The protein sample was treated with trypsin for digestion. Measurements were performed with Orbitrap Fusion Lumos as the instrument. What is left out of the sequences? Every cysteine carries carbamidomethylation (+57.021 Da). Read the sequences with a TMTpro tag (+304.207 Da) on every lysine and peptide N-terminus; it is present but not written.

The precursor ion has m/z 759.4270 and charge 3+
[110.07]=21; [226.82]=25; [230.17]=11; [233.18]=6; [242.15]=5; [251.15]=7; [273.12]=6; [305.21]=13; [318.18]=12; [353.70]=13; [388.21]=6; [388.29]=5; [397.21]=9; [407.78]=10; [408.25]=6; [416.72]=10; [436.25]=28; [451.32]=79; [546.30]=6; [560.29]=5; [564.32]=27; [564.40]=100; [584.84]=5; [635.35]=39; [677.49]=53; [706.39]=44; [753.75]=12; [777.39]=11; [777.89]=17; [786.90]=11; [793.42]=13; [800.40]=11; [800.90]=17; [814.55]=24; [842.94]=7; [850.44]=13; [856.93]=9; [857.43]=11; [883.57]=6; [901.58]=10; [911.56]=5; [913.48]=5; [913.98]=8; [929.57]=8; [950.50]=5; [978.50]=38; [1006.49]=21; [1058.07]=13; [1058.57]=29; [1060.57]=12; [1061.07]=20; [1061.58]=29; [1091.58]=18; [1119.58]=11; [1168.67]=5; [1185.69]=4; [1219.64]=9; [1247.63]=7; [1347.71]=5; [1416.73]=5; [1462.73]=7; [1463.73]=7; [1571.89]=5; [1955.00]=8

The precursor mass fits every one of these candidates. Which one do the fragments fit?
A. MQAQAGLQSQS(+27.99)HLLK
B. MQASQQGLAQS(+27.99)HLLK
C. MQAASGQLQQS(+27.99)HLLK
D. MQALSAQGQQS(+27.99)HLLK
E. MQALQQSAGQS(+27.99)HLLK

C
Per candidate, the matched b and y ions number 15 for A, 17 for B, 20 for C, 17 for D and 17 for E.

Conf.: 0.90
Peak annotations: 451.32 -> y1, 564.40 -> y2, 677.49 -> y3, 814.55 -> y4, 407.78 -> y4++, 929.57 -> y5, 1185.69 -> y7, 436.25 -> b1, 564.32 -> b2, 635.35 -> b3, 706.39 -> b4, 793.42 -> b5, 850.44 -> b6, 978.50 -> b7, 1091.58 -> b8, 1219.64 -> b9, 1347.71 -> b10, 1462.73 -> b11, 800.40 -> b12++, 913.48 -> b14++, 911.56 -> y5-H2O, 1168.67 -> y7-NH3, 584.84 -> y7-NH3++, 950.50 -> a7, 753.75 -> precursor-NH3+++, 242.15 -> int. QL, 251.15 -> int. HL, 273.12 -> int. SGQ, 110.07 -> Imm-H, 305.21 -> whole tag, 800.90 -> b12++ M+1, 913.98 -> b14++ M+1, 1463.73 -> b11 M+1